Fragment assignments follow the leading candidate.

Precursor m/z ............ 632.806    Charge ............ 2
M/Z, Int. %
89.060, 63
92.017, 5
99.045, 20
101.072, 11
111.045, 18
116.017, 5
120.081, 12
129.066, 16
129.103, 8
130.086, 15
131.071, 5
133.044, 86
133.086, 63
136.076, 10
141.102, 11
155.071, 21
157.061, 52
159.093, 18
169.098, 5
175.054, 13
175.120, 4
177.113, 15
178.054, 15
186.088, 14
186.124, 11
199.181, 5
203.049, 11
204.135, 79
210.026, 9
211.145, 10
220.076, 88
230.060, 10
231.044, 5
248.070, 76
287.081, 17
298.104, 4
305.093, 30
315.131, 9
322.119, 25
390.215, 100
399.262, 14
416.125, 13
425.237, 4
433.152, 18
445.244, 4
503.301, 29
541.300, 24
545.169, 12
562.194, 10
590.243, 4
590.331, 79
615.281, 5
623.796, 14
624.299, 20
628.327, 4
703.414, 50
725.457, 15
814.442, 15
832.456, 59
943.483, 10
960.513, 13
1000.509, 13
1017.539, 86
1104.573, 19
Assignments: -
Call: no peptide assigned

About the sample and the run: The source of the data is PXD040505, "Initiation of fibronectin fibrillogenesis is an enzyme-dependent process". The sample was obtained from Homo sapiens. Proteolytic enzyme: trypsin. MS2 fragmentation method: HCD.